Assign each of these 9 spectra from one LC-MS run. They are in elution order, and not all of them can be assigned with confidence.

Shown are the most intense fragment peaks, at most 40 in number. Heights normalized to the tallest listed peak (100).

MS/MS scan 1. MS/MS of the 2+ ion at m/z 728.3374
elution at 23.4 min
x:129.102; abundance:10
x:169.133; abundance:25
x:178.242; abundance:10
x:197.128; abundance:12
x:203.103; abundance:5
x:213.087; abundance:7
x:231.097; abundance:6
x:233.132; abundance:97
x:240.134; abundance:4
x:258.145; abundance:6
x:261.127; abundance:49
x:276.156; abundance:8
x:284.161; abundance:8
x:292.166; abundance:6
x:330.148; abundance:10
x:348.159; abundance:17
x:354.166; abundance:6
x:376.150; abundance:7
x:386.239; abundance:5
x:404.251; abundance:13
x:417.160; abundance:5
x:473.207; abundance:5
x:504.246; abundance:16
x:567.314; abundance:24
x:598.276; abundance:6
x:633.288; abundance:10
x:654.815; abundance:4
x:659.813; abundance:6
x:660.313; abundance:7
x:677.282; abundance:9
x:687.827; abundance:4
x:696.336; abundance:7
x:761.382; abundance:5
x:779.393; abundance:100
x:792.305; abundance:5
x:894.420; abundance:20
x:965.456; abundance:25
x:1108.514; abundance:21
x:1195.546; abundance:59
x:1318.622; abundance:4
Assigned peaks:
129.102	y(1)-H2O
197.128	b(2)-CH4SO
203.103	internal SE[+14.0157]-CO
213.087	internal DP
231.097	internal SE[+14.0157]
233.132	a(2)
258.145	y(2)-H2O
261.127	b(2)
276.156	y(2)
284.161	b(3)-CH4SO
292.166	internal YK
330.148	b(3)-H2O
348.159	b(3)
376.150	internal PDY
386.239	y(3)-H2O
404.251	y(3)
417.160	internal SE[+14.0157]AD
473.207	b(4)-H2O
504.246	internal PDYK
567.314	y(4)
598.276	y(10)²⁺
633.288	internal PDYKE
654.815	y(11)²⁺
677.282	b(6)
696.336	p-CH4SO²⁺
761.382	y(6)-H2O
779.393	y(6)
894.420	y(7)
965.456	y(8)
1108.514	y(9)
1195.546	y(10)
Assignment: M[+15.9949]LSE[+14.0157]ADPDYKEK (fairly high)
Theoretical neutral mass: 1454.6599 Da

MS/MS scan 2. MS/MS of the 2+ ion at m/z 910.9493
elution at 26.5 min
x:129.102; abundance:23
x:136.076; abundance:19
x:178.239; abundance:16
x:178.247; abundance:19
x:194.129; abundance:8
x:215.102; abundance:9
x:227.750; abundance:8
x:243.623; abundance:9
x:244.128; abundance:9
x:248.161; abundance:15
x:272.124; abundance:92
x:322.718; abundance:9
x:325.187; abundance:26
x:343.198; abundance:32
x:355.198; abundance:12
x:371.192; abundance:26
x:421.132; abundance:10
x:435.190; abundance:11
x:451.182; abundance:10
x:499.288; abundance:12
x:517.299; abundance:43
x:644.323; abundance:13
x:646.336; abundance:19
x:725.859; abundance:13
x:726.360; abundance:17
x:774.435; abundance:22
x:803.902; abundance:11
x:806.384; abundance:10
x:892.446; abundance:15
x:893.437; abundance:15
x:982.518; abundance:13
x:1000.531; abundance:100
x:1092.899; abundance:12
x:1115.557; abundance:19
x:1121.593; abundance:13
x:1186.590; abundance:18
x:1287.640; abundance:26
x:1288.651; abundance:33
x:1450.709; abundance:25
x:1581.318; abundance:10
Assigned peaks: no assignments
Assignment: unknown

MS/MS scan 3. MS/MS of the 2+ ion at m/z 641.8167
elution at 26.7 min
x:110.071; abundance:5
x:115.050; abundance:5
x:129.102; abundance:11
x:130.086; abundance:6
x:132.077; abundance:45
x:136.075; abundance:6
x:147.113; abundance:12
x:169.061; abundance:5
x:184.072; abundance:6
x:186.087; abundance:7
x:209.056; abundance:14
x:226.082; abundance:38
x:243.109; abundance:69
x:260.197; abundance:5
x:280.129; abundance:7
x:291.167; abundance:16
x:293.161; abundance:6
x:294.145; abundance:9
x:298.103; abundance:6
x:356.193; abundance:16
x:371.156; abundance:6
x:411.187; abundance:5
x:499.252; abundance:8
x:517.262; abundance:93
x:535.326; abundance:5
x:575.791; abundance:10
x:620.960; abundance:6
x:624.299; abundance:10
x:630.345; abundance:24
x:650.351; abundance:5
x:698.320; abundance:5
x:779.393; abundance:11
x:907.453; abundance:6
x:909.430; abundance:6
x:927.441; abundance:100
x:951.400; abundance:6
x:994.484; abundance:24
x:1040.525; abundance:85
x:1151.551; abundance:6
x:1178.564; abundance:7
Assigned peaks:
129.102	y(1)-H2O
130.086	y(1)-NH3
147.113	y(1)
169.061	internal E[-18.0106]G
226.082	b(2)-NH3
243.109	b(2)
291.167	y(3)
298.103	internal E[-18.0106]GE
356.193	b(3)
371.156	internal PEGS
411.187	internal IE[-18.0106]GE
499.252	y(5)-H2O
517.262	y(5)
575.791	y(11)-H2O²⁺
630.345	y(6)
909.430	y(9)-H2O
927.441	y(9)
1040.525	y(10)
1151.551	y(11)-NH3
Assignment: NQIE[-18.0106]GELPEGSK (low); alternatively NQIEGE[-18.0106]LPEGSK (low)
The doubt is over which residue is modified.
Protein's organism: Prevotella intermedia

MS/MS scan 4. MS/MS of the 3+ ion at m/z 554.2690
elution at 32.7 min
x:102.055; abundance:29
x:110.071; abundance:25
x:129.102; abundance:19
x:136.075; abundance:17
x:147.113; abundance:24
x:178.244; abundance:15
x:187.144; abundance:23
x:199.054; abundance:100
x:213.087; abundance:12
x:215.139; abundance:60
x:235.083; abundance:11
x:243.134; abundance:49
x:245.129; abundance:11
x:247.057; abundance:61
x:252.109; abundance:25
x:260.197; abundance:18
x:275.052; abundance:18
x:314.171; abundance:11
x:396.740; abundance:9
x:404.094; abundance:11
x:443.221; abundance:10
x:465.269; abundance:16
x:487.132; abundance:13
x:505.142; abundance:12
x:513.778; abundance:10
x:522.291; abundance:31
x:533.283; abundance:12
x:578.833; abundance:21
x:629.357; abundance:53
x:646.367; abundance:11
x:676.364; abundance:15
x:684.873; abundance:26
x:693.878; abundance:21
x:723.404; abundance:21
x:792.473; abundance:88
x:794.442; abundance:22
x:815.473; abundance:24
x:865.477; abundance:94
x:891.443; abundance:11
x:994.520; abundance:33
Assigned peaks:
102.055	E immonium
110.071	H immonium
129.102	y(1)-H2O
147.113	y(1)
187.144	y(3)²⁺
215.139	internal TI
247.057	a(2)
252.109	internal NH
260.197	y(2)
275.052	b(2)
396.740	y(7)²⁺
404.094	b(3)
465.269	y(8)²⁺
487.132	b(4)-H2O
505.142	b(4)
513.778	y(9)-NH3²⁺
522.291	y(9)²⁺
533.283	internal PNAHL
578.833	y(10)²⁺
629.357	y(11)²⁺
646.367	internal PNAHLI
684.873	y(12)-H2O²⁺
693.878	y(12)²⁺
792.473	y(7)
Assignment: C[+39.9949]METINHPNAHLIK (medium)

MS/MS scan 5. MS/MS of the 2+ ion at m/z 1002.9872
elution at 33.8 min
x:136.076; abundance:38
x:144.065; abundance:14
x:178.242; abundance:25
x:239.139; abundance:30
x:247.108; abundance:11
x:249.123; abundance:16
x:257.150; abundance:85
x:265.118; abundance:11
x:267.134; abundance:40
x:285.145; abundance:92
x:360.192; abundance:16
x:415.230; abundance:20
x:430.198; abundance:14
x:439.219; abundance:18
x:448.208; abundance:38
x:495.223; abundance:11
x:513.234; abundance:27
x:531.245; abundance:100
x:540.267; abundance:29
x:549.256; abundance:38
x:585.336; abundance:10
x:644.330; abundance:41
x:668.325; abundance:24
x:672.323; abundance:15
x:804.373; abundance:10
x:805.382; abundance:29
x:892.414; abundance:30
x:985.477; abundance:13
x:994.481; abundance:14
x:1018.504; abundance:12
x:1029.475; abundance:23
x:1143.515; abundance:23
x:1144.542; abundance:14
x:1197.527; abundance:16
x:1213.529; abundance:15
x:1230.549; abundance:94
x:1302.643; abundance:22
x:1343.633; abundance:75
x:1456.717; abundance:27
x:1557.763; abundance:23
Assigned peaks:
136.076	Y immonium
144.065	a(1)
247.108	internal YT-H2O
257.150	a(2)
265.118	internal YT
267.134	b(2)-H2O
285.145	b(2)
430.198	b(3)-H2O
439.219	y(3)
448.208	b(3)
531.245	b(4)-H2O
540.267	y(4)
549.256	b(4)
644.330	b(5)-H2O
668.325	y(5)
672.323	y(11)²⁺
805.382	y(6)
892.414	y(7)
994.481	p-NH3²⁺
1029.475	y(8)
1143.515	y(9)
1213.529	y(10)-NH3
1230.549	y(10)
1343.633	y(11)
1456.717	y(12)
1557.763	y(13)
Assignment: [+42.0106]-ELYTIISNHSHQTYEK (medium)

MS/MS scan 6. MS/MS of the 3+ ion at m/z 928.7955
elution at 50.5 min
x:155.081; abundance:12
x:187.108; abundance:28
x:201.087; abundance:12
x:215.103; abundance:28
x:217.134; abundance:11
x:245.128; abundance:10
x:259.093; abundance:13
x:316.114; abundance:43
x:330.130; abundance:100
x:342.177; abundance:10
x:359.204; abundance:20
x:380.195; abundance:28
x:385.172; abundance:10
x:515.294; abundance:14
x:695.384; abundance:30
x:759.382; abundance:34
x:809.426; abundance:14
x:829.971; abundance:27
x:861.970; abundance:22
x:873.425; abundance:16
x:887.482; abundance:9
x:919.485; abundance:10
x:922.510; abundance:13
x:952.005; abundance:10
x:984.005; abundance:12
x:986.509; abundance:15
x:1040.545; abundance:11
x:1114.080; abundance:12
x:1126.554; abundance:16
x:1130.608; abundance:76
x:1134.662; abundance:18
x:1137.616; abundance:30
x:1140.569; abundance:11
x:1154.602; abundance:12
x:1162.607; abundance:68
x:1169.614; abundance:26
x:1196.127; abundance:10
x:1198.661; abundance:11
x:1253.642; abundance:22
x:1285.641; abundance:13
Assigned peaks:
187.108	a(2)
215.103	b(2)
217.134	internal PF-CO
245.128	internal PF
259.093	internal E[+14.0157]D
330.130	b(3)
342.177	y(3)-NH3
359.204	y(3)
380.195	y(7)²⁺
515.294	y(5)
695.384	y(7)-CH4SO
759.382	y(7)
809.426	y(8)-CH4SO
829.971	y(16)-CH4SO²⁺
861.970	y(16)²⁺
873.425	y(8)
887.482	y(17)-CH4SO²⁺
919.485	y(17)²⁺
922.510	y(9)-CH4SO
952.005	y(18)-CH4SO²⁺
984.005	y(18)²⁺
986.509	y(9)
1040.545	y(19)²⁺
1114.080	y(20)²⁺
1130.608	y(21)-CH4SO²⁺
1134.662	y(11)-CH4SO
1162.607	y(21)²⁺
1198.661	y(11)
1253.642	y(23)-CH4SO²⁺
1285.641	y(23)²⁺
Assignment: AE[+14.0157]DMPFLEDGRPVDLVLNPM[+15.9949]GVPSR (fairly high)
Theoretical neutral mass: 2783.3622 Da
Protein's organism: Prevotella intermedia

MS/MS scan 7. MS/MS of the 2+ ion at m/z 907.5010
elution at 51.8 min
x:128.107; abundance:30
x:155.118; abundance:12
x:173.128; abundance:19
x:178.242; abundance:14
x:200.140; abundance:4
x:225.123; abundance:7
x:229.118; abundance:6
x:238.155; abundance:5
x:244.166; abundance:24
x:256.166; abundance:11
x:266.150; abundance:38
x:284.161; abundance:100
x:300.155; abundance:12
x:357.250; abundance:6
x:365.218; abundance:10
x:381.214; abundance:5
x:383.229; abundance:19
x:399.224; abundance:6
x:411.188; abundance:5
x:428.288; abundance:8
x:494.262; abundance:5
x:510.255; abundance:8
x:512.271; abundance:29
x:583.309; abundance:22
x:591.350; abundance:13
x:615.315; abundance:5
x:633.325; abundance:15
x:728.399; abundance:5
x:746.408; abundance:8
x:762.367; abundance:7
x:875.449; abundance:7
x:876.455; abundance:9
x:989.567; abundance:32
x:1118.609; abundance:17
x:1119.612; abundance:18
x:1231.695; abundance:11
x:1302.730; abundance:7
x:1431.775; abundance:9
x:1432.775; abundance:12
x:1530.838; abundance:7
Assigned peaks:
128.107	a(1)
229.118	internal VE
244.166	y(2)
256.166	a(2)
266.150	b(2)-H2O
284.161	b(2)
300.155	internal VEA
357.250	y(3)
365.218	b(3)-H2O
383.229	b(3)
399.224	internal PTTV
428.288	y(4)
494.262	b(4)-H2O
512.271	b(4)
583.309	b(5)
591.350	y(5)
633.325	internal PTTVYA
989.567	y(9)
1118.609	y(10)
1119.612	y(10)+i
1231.695	y(11)
1302.730	y(12)
1431.775	y(13)
1432.775	y(13)+i
1530.838	y(14)
Assignment: [+42.0106]-LQVEAIEPTTVYALPK (medium)

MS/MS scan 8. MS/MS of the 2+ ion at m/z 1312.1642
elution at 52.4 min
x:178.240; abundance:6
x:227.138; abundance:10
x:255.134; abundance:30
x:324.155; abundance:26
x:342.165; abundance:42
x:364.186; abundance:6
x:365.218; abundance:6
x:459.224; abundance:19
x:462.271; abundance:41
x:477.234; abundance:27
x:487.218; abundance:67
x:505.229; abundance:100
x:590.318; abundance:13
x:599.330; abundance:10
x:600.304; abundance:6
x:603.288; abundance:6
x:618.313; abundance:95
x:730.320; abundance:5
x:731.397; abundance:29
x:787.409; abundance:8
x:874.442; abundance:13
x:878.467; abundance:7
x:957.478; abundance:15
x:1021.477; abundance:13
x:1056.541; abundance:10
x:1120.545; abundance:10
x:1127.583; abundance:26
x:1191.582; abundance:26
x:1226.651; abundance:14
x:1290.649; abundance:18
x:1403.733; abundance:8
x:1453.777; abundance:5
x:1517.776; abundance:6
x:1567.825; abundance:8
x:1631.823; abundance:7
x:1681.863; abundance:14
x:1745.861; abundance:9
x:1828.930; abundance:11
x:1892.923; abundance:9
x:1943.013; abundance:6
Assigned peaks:
227.138	a(2)
255.134	b(2)
324.155	b(3)-H2O
342.165	b(3)
364.186	internal SYL
365.218	y(3)
462.271	y(4)
477.234	a(4)
487.218	b(4)-H2O
505.229	b(4)
590.318	a(5)
599.330	y(5)
600.304	b(5)-H2O
618.313	b(5)
731.397	b(6)
787.409	y(7)
874.442	y(8)
878.467	b(7)
957.478	y(9)-CH4SO
1021.477	y(9)
1056.541	y(10)-CH4SO
1120.545	y(10)
1127.583	y(11)-CH4SO
1191.582	y(11)
1226.651	y(12)-CH4SO
1290.649	y(12)
1403.733	y(13)
1453.777	y(14)-CH4SO
1517.776	y(14)
1567.825	y(15)-CH4SO
1631.823	y(15)
1681.863	y(16)-CH4SO
1745.861	y(16)
1828.930	y(17)-CH4SO
1892.923	y(17)
Assignment: [+26.0157]-VESYLLFNNNLVAVM[+15.9949]SSTHPFAK (fairly high)
Theoretical neutral mass: 2622.3152 Da

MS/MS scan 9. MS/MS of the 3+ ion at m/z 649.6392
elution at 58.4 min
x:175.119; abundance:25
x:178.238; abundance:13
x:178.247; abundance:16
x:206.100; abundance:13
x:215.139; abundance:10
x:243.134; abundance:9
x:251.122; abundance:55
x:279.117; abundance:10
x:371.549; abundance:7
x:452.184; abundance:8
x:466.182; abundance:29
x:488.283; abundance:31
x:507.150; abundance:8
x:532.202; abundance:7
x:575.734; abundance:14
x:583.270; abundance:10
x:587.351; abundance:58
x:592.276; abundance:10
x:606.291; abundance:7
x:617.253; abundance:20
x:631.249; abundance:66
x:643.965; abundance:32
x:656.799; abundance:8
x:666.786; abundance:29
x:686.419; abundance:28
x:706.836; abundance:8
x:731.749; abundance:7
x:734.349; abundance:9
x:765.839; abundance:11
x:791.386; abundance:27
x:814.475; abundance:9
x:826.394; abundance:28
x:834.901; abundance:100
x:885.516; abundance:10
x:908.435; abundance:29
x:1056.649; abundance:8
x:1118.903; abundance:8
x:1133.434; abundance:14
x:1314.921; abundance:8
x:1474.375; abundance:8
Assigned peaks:
175.119	y(1)
215.139	internal IE-CO
243.134	internal IE
251.122	a(2)
279.117	b(2)
488.283	y(4)
583.270	y(10)-H2O²⁺
587.351	y(5)
592.276	y(10)²⁺
643.965	p-NH3³⁺
656.799	y(11)²⁺
686.419	y(6)
791.386	y(14)²⁺
814.475	y(7)
826.394	y(15)-NH3²⁺
834.901	y(15)²⁺
885.516	y(8)
908.435	y(16)²⁺
1133.434	b(10)
Assignment: MFSGIVEEMAQVVAIER with a calcium ion in place of two protons (+37.947 Da); the site is not settled (fairly high)

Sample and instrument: The biological material was derived from Prevotella intermedia ATCC 25611 = DSM 20706. The sample: strain: ATCC 25611. Digested with trypsin. MS instrument: Orbitrap Fusion Lumos | fragmentation: HCD.